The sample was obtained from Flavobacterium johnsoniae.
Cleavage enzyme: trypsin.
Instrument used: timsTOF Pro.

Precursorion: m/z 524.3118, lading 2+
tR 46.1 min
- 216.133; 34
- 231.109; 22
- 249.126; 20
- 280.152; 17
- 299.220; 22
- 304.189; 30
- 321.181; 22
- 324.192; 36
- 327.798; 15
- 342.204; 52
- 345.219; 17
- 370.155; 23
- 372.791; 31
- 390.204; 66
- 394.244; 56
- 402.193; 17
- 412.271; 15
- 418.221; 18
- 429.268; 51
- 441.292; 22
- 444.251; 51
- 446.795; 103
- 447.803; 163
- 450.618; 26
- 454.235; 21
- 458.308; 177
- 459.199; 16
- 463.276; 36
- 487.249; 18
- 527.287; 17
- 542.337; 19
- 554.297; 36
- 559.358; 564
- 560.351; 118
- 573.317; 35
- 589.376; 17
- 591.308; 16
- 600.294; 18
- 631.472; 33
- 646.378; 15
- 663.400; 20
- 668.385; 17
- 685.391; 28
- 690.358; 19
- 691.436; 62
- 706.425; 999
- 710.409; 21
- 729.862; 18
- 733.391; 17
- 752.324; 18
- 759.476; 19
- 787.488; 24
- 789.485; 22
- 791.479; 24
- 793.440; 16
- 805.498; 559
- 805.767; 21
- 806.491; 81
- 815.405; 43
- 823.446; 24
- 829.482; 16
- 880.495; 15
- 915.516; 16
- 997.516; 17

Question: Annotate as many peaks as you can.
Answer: 345.219 = y3, 458.308 = y4, 559.358 = y5, 706.425 = y6, 805.498 = y7, 342.204 = b3, 542.337 = y5-17, 787.488 = y7-18, 394.244 = y7-18(2+), 324.192 = b3-18, 685.391 = b6-18, 249.126 = int(FT)

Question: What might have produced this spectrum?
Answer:
- EIVFTLIGR 0.99

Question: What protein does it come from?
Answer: DNA helicase RecQ (SAMN05444388_103268, A0A1M5KZ55), residues 436 to 444 (other genes whose proteins hold it: 1).

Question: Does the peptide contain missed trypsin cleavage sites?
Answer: Missed sites: 0.

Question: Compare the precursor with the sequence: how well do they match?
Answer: Against the calculated m/z of 524.3135, the error is -3.2 ppm.